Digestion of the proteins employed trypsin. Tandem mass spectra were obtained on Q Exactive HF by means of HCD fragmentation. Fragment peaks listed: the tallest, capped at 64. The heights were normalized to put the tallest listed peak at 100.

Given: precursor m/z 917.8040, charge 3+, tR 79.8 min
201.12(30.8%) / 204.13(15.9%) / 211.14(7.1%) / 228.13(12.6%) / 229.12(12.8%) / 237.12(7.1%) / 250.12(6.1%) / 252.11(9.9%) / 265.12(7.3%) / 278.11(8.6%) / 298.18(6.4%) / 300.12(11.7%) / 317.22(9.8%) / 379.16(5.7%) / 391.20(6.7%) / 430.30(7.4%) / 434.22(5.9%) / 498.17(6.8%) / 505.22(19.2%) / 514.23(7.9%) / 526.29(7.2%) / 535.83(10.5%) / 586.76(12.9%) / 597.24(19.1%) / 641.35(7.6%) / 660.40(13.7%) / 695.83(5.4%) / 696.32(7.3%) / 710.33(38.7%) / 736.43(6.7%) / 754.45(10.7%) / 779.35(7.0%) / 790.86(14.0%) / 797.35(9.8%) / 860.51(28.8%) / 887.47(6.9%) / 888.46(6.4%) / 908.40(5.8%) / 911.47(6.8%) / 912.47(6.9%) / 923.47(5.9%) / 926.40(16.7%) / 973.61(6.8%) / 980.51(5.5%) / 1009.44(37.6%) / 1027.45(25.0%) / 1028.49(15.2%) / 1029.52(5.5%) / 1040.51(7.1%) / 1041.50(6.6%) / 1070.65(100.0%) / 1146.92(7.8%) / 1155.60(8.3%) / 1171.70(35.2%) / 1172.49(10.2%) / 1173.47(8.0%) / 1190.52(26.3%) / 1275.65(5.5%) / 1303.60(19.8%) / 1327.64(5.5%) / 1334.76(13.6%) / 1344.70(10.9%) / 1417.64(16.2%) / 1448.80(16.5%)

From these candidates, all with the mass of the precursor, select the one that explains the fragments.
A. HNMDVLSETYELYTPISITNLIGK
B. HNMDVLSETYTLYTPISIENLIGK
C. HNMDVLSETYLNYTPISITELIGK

Pick C, HNMDVLSETYLNYTPISITELIGK.

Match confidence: very high, 99%
Peaks accounted for: 201.12 (internal LS), 204.13 (y2), 211.14 (internal PI), 228.13 (internal LN), 237.12 (internal TY-CO), 250.12 (internal NY-CO), 252.11 (b2), 265.12 (internal TY), 278.11 (internal NY), 298.18 (internal PIS), 317.22 (y3), 379.16 (internal NYT), 391.20 (internal YLN), 430.30 (y4), 498.17 (b4), 505.22 (b9-H2O++), 514.23 (b9++), 535.83 (y10++), 586.76 (b10-H2O++), 597.24 (b5), 641.35 (internal PISITE), 660.40 (y6), 710.33 (b6), 779.35 (b7-H2O), 790.86 (b13++), 797.35 (b7), 860.51 (y8), 908.40 (b8-H2O), 926.40 (b8), 1009.44 (b9-H2O), 1027.45 (b9), 1070.65 (y10), 1171.70 (y11), 1190.52 (b10), 1303.60 (b11), 1334.76 (y12), 1417.64 (b12), 1448.80 (y13)